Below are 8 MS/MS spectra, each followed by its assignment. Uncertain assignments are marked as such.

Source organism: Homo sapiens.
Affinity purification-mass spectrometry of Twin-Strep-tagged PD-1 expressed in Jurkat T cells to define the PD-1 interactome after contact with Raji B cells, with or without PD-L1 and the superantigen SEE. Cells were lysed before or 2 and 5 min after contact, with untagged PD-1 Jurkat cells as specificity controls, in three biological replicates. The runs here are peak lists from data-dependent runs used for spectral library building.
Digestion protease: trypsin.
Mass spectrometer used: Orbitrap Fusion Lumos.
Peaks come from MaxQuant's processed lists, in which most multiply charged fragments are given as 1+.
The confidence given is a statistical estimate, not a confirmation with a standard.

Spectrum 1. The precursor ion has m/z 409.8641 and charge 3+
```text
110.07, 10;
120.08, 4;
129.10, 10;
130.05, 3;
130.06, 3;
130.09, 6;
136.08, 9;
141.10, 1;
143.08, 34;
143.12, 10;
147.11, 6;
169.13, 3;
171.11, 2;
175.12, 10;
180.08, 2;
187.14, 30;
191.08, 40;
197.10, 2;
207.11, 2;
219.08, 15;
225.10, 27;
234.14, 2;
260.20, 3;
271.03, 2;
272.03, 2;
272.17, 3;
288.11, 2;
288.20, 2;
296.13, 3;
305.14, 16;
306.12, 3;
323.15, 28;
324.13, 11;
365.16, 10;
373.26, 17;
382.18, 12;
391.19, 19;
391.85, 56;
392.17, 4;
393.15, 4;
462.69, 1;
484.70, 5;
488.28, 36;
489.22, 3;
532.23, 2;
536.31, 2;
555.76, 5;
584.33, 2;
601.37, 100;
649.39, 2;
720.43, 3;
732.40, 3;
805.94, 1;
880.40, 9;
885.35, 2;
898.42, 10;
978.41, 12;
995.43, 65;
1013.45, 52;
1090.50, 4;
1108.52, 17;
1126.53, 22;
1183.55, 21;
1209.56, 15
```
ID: TIDDLEDKLK and a calcium ion in place of two protons (+37.947 Da), position not fixed by the fragments
Confidence in the match: 90%
Organism: Homo sapiens
Fragment ions: y1-H2O 129.10, y1-NH3 130.09, y1 147.11, a2 187.14, y2 260.20, b8^2+ 484.70, b9-H2O^2+ 532.23, y7-H2O 880.40, y7 898.42, y8-H2O 995.43, y8 1013.45, y9-H2O 1108.52, y9 1126.53

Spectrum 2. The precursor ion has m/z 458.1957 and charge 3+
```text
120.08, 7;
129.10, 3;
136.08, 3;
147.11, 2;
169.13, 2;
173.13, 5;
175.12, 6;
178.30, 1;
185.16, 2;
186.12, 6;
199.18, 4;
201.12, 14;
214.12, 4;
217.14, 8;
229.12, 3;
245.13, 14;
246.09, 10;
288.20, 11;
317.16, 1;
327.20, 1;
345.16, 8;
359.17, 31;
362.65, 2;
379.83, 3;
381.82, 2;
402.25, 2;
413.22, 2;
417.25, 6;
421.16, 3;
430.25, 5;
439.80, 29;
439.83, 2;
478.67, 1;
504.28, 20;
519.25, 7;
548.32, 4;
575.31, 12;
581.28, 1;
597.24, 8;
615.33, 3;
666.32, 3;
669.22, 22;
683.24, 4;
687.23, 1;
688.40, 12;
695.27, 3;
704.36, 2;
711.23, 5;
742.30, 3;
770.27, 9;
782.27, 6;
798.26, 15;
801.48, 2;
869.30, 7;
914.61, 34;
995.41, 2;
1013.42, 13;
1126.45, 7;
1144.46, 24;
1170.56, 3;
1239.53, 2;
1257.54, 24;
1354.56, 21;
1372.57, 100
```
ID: DLMVGDEASELR and a calcium ion in place of two protons (+37.947 Da), position not fixed by the fragments
Confidence in the match: 90%
Organism: Homo sapiens
Fragment ions: y1 175.12, a2 201.12, b2 229.12, y2 288.20, y3 417.25, y4 504.28, y5 575.31, b6 669.22, y6 704.36, a7 770.27, b7 798.26, b8 869.30, y9-H2O 995.41, y9 1013.42, y10-H2O 1126.45, y10 1144.46, y11-H2O 1239.53, y11 1257.54, precursor 1372.57

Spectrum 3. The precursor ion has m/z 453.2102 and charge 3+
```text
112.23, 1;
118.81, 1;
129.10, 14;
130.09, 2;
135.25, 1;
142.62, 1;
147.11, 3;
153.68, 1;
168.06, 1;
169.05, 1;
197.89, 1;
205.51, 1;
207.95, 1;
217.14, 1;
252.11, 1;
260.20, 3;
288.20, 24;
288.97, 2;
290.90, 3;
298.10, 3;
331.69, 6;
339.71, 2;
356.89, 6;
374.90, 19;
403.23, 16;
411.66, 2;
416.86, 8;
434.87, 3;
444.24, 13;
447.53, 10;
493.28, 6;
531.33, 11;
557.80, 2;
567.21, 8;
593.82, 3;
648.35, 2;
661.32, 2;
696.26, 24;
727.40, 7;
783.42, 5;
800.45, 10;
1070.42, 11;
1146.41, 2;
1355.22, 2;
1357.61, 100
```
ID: (cam)-NHEEEMKDLR
Confidence in the match: 30%
Lower-ranked matches: NHE(cam)EEMKDLR (prob. 20%); NHEE(cam)EMKDLR (prob. 20%); none of these (prob. 30%)
The doubt is over which residue is modified.
Fragment ions under the best match: y2 288.20, y5^2+ 331.69, y3 403.23, precursor-NH3^3+ 447.53, y4 531.33, b4 567.21, b5 696.26, b8 1070.42, precursor 1357.61

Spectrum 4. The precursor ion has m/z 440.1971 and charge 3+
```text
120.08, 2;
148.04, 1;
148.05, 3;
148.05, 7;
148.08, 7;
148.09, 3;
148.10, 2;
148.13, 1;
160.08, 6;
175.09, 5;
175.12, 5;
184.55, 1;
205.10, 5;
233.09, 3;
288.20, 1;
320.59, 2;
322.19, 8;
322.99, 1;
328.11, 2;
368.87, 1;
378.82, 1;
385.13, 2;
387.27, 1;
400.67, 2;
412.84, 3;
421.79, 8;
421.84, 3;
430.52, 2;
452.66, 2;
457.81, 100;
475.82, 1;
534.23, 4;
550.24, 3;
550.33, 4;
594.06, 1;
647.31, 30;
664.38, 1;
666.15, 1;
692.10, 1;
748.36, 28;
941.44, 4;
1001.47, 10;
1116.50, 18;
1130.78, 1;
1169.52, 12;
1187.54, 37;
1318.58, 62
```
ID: MADALDNYVIR with a calcium ion in place of two protons (+37.947 Da); the site is not settled
Confidence in the match: 90%
Organism: Homo sapiens
Fragment ions: a2 175.09, y1 175.12, y2 288.20, y3 387.27, y6-NH3^2+ 400.67, y9-NH3^2+ 550.24, y4 550.33, y5 664.38, y8 1001.47, y9 1116.50, y10-H2O 1169.52, y10 1187.54, precursor 1318.58

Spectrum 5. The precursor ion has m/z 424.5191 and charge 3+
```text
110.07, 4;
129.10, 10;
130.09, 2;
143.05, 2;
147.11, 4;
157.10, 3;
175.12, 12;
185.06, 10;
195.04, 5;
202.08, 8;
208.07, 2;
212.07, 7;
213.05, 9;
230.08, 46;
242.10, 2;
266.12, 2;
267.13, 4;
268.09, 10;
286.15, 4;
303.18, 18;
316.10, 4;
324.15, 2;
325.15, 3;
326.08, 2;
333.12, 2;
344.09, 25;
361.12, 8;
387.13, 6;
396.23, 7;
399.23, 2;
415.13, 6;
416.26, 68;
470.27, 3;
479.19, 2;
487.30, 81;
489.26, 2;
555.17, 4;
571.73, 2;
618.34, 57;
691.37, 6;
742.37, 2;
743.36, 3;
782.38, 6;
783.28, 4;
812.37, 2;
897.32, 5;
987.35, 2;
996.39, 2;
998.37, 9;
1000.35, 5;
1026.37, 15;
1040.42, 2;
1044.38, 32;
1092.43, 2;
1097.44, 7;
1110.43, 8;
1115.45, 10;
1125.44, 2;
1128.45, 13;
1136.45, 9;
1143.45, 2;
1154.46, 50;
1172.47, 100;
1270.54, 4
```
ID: VGGTSDVEVNEK and a calcium ion in place of two protons (+37.947 Da), position not fixed by the fragments
Confidence in the match: 90%
Organism: Homo sapiens
Fragment ions: a2 129.10, y1-NH3 130.09, y1 147.11, b2 157.10, y8^2+ 479.19, y4 489.26, b8 783.28, b10 996.39, y9-H2O 1040.42, y10-H2O 1097.44, y10 1115.45, b11 1125.44, y11-H2O 1154.46, y11 1172.47

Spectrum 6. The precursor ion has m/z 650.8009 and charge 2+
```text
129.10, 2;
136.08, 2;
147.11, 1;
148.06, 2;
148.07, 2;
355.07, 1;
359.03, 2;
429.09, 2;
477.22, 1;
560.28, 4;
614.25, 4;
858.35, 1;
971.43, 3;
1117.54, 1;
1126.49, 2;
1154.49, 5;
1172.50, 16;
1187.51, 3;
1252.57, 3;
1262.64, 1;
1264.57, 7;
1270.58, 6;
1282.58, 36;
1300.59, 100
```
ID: LSEIDVSSEGVK plus a calcium ion in place of two protons (+37.947 Da), site not determined
Confidence in the match: 40%
Lower-ranked matches: none of these (prob. 60%)
Fragment ions: y1-H2O 129.10, y1 147.11, y9-H2O^2+ 477.22, y8 858.35, y9 971.43, a11 1126.49, b11 1154.49, y11 1187.51, precursor 1300.59

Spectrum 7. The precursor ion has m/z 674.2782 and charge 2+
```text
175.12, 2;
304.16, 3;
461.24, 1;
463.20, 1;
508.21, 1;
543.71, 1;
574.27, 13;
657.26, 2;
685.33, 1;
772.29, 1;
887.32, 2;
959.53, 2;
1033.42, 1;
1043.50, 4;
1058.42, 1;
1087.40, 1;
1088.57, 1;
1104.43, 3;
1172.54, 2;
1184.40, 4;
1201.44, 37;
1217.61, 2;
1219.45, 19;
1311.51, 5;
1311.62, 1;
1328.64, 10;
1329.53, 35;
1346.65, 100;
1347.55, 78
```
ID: NAEQYKDQADK with a calcium ion in place of two protons (+37.947 Da); the site is not settled
Confidence in the match: 40%
Lower-ranked matches: none of these (prob. 60%)
Fragment ions: y4 461.24, y8-H2O^2+ 508.21, b9^2+ 543.71, b7 887.32, y8 1033.42, b10 1201.44, precursor 1347.55

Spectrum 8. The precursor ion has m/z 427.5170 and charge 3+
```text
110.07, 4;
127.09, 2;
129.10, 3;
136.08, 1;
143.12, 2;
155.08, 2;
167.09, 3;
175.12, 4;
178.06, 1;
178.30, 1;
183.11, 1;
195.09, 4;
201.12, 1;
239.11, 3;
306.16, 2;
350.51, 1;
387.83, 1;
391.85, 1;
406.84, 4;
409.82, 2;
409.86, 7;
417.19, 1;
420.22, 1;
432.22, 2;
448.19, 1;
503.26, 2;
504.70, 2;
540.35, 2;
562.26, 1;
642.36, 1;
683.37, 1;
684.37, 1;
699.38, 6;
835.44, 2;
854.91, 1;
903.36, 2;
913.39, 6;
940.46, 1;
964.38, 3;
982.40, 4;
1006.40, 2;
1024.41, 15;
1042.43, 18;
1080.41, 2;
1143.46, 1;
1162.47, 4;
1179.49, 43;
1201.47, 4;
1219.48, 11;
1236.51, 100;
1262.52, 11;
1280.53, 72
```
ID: THEAQIQEMR and a calcium ion in place of two protons (+37.947 Da), position not fixed by the fragments
Confidence in the match: 90%
Organism: Homo sapiens
Fragment ions: immonium H 110.07, y1 175.12, b2 239.11, y2 306.16, y7-H2O^2+ 448.19, y7 913.39, y8-H2O 1024.41, y8 1042.43, y9-NH3 1162.47, y9 1179.49, precursor 1280.53